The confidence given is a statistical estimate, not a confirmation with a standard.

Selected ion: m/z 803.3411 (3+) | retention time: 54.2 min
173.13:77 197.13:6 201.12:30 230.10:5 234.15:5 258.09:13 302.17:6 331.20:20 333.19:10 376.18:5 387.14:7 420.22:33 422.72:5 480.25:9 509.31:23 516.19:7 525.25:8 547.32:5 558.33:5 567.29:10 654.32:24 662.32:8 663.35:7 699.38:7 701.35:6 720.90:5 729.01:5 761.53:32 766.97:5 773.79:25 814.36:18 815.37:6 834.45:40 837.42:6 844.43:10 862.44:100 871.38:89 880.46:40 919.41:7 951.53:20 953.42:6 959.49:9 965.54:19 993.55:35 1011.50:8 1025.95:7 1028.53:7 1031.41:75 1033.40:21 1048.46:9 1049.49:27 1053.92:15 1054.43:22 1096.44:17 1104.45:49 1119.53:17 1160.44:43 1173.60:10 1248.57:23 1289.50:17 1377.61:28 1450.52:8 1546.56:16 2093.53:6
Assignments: y2 +WK 333.19, y3 +S 420.22, y4 +F 567.29, y5 +S 654.32, y6 +C(+57.02) 814.36, y7 +G 871.38, y8 +C(+57.02) 1031.41, y9 +E 1160.44, y10 +E 1289.50, y12 +PC(+57.02) 1546.56, y12²⁺ 773.79, y17²⁺ 1053.92, y18²⁺ +T 1104.45, b2 +SL 201.12, b3 +T 302.17, b7 699.38, b8 +Y 862.44, b9 +P 959.49, b9²⁺ 480.25, b10 +C(+57.02) 1119.53, b11 +E 1248.57, b12 +E 1377.61, b8-H2O 844.43, b8-H2O²⁺ 422.72, a2 173.13, int(PC(+57.02)-CO) 230.10, int(PC(+57.02)) 258.09, int(PC(+57.02)E) 387.14, y17²⁺ iso1 1054.43
Top hit: SLTGPRSYPC(+57.02)EEC(+57.02)GC(+57.02)SFSWK (prob. 99%)
Formula: C102H150N28O34S3
Calculated mass: 2407.0031 Da
Error: -0.7 ppm
Bond coverage: 14 of 19
Source protein: Zinc finger protein 446 (ZNF446, Q9NWS9)

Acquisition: Species: Homo sapiens. Conditions of this sample: strain: U2OS; treatment: untreated; time: 0 h; extract: His10-SUMO-2 conjugate purification (denaturing). The proteins were cleaved with trypsin. The spectra were recorded with HCD fragmentation.